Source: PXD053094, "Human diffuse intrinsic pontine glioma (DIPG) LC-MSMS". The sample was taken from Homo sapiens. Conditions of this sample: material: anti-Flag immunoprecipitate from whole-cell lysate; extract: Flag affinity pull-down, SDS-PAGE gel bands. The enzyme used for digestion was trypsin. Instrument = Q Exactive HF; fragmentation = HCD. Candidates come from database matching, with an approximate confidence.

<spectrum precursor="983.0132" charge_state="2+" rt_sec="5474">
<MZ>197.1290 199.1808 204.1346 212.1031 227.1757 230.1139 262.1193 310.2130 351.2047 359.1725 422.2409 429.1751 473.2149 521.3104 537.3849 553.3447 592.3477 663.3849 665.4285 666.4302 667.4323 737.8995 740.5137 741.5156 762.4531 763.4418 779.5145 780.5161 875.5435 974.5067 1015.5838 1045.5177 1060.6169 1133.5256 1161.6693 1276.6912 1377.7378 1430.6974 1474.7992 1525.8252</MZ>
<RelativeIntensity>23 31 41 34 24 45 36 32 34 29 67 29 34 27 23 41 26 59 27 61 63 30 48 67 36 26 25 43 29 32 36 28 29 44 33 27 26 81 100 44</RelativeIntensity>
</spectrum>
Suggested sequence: QTFNPTDTNALVAAVAFGK
Match confidence: 0.99
Elemental formula: C88H137N23O28
Theoretical neutral mass: 1964.0003 Da
Precursor mass error: +5.9 ppm
Share of listed intensity explained: 49%
Cleavages seen: 14 of 18
Residues whose order the peaks leave open: Q1-T2, F3-N4, N9-A10, G18-K19
Assignments: 204.1346 = y(2) | 212.1031 = b(2)-H2O | 230.1139 = b(2) | 262.1193 = int(FN) | 351.2047 = y(3) | 359.1725 = b(3)-H2O | 422.2409 = y(4) | 473.2149 = b(4)-H2O | 521.3104 = y(5) | 592.3477 = y(6) | 663.3849 = y(7) | 737.8995 = y(15)^2+ | 762.4531 = y(8) | 875.5435 = y(9) | 974.5067 = parent-NH3^2+ | 1060.6169 = y(11) | 1161.6693 = y(12) | 1276.6912 = y(13) | 1377.7378 = y(14) | 1474.7992 = y(15)